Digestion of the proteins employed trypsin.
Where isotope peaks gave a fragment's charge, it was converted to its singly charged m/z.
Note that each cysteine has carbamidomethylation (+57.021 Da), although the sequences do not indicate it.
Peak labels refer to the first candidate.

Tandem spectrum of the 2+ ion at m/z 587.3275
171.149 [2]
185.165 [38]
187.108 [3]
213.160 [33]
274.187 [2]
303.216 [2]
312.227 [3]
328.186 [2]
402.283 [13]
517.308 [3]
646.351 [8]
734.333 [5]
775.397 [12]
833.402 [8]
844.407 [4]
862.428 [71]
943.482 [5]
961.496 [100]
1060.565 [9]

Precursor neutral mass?
1172.640 Da, which is the difference m/z − 1.00728 multiplied by 2.

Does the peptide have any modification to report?
No modifications to list.

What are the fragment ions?
y2 at 303.216, y3 at 402.283, y4 at 517.308, y5 at 646.351, y6 at 775.397, y7 at 862.428, y8 at 961.496, y9 at 1060.565, b2 at 213.160, b3 at 312.227, y8-H2O at 943.482, a2 at 185.165, int. VS at 187.108

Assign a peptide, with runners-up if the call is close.
LVVSEEDVRK [99%]

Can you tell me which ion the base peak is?
The m/z 961.496 peak is y8, meaning the last 8 residues (VSEEDVRK), charge 1+.

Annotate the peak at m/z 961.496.
The ion observed at m/z 961.496 is y8. It represents the last 8 residues (VSEEDVRK), charge 1+.

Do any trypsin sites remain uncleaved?
n = 1; after R9.